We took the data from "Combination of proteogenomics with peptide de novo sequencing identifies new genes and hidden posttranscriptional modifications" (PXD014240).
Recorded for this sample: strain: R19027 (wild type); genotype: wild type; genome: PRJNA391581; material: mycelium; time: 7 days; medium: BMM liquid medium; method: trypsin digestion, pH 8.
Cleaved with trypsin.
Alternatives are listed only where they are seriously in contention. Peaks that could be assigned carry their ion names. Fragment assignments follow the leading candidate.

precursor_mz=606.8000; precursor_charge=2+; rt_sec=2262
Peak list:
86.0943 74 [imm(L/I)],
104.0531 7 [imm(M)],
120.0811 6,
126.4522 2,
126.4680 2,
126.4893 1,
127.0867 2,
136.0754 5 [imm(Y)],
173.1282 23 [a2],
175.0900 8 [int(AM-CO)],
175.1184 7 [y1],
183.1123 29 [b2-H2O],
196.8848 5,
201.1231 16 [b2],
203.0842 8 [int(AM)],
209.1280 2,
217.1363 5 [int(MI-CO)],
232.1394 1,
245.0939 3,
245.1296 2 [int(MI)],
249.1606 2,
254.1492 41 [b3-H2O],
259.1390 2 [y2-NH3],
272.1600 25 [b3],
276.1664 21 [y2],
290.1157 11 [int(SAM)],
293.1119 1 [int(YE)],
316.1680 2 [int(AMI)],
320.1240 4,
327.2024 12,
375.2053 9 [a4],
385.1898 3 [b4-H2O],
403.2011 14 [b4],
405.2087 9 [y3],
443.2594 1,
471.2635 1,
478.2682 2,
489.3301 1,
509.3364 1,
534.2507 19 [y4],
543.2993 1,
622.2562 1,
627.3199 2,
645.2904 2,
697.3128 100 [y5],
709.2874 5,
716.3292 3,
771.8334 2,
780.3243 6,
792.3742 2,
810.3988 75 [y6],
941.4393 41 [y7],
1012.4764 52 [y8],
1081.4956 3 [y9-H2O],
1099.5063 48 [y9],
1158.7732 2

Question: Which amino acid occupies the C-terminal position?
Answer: The residue is arginine (R).

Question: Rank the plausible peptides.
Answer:
1. ISAMIYEETR, confident, 99%